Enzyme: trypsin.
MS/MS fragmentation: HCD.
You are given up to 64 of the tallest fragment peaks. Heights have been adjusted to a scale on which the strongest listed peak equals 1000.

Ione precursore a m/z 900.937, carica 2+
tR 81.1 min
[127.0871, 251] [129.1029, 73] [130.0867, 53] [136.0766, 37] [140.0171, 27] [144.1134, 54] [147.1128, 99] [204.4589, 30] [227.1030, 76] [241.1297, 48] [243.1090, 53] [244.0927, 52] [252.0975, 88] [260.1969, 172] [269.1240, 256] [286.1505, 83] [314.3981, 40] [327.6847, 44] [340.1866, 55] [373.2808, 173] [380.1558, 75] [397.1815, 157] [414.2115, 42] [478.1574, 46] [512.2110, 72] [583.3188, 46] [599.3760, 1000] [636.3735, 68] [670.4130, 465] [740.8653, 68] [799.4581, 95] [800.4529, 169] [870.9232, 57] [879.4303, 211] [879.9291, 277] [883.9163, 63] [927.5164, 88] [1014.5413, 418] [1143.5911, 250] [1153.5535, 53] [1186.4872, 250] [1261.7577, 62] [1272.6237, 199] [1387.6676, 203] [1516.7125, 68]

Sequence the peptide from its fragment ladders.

The precursor is at m/z 900.937, its charge is 2+, and its neutral mass is 1799.859 Da.

For the y series, read from the C-terminus and start from water plus a proton (19.018):
y1 147.1128: +128.0950 = K
y2 260.1969: +113.0841 = L/I
y3 373.2808: +113.0839 = L/I
y5 599.3760: +226.0952 = a gap, perhaps E + P
y6 670.4130: +71.0370 = A
y7 799.4581: +129.0451 = E
y8 927.5164: +128.0583 = Q
y9 1014.5413: +87.0249 = S
y10 1143.5911: +129.0498 = E
y11 1272.6237: +129.0326 = E
y12 1387.6676: +115.0439 = D
From the last y ion to the whole peptide (MH+): 413.20 = unidentified residues

b ions in order from the N-terminus, measured from a proton (1.007):
b2 286.1505: +285.1432 = a gap, perhaps E + R, or V + W
b3 414.2115: +128.0610 = Q

Reading, N- to C-terminus: <gap 285.1432>QDEESQEA<gap 226.0952>LLK (unresolved stretches are given as masses). L is written for L/I.

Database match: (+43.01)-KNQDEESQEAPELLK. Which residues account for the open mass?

The gap of 285.1432 is (+43.01)-KN, calculated 285.144.
The gap of 226.0952 is PE, calculated 226.095.
Its calculated mass is 1799.854 Da, and the precursor gives 1799.859.

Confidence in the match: confident, 99%
Peak assignments: 599.38 y5 | 670.41 y6 | 1014.54 y9 | 269.12 b2-NH3 | 1143.59 y10 | 1387.67 y12 | 1272.62 y11 | 373.28 y3 | 260.20 y2 | 397.18 b3-NH3 | 147.11 y1 | 799.46 y7 | 927.52 y8 | 286.15 b2 | 227.10 internal-PE | 129.10 y1-H2O | 512.21 b4-NH3 | 340.19 internal-PEL | 144.11 a1 | 243.11 internal-NQ | 130.09 y1-NH3 | 244.09 internal-QD | 414.21 b3